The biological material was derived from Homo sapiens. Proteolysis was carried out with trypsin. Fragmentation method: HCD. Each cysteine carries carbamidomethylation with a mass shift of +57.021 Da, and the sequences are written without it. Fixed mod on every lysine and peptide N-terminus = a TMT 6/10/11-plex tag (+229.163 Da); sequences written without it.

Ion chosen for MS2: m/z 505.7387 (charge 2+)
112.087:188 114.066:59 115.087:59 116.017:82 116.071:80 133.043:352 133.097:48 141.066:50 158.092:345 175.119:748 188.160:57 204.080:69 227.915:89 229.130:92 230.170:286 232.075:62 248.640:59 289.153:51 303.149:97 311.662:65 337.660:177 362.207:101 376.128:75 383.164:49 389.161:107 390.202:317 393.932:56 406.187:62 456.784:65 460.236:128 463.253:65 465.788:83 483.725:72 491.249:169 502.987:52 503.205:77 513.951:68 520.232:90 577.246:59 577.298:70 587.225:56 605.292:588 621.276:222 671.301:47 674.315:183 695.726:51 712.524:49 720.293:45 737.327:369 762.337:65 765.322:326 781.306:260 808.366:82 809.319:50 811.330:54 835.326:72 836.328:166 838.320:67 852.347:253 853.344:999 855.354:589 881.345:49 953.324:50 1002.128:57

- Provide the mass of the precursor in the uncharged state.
  Subtract 1.00728 from the m/z and multiply the result by 2: 1009.463 Da.

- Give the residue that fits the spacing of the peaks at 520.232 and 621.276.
  The gap amounts to 101.044; the matching residue is threonine (T) at residue mass 101.048.

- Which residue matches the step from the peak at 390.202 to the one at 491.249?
  A gap of 101.047 fits threonine (T), residue mass 101.048.

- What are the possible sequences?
  CTGGCAR
Confidence: 98%

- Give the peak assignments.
  imm R-17 (112.087), imm C(cam) (133.043), y1-17 (158.092), y1 (175.119), y2-17 (229.130), tag ion (230.170), a1 (362.207), TGGC internal (376.128), y3-17 (389.161), b1 (390.202), y3 (406.187), a2 (463.253), b2 (491.249), y5-17 (503.205), y5 (520.232), a4 (577.298), b4 (605.292), y6 (621.276), a5 (737.327), b5 (765.322)

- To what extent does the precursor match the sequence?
  Computed m/z 505.7391, giving -0.8 ppm error.

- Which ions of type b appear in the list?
  b1, b2, b4 and b5.

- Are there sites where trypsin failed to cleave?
  Count: 0.

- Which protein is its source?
  Transmembrane 4 L6 family member 4 (TM4SF4, P48230), residues 2 to 8.